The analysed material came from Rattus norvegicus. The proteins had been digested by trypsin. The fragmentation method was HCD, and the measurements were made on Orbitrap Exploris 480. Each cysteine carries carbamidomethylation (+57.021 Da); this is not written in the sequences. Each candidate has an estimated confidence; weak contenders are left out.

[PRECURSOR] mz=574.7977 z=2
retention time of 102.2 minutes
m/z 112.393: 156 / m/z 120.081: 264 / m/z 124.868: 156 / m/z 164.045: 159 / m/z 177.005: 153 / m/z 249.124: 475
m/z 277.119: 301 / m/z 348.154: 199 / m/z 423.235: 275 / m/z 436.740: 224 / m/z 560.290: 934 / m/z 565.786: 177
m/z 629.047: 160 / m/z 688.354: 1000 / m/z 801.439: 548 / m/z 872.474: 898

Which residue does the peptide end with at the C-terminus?
R = arginine.

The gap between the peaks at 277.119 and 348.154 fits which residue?
Gap 71.035: alanine (A), residue mass 71.037.

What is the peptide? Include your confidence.
EFALQHFTR (0.99)

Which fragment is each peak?
688.354	y5
560.290	y4
872.474	y7
801.439	y6
249.124	a2
277.119	b2
423.235	y3
120.081	immonium F
436.740	y7^2+
348.154	b3
565.786	p-18^2+

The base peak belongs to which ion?
mz=688.354; ion=y5; description=the last 5 residues (QHFTR), charge 1+

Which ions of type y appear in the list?
y3, y4, y5, y6 and y7.

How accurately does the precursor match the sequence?
Theory gives m/z 574.7960; the error is then +3.0 ppm.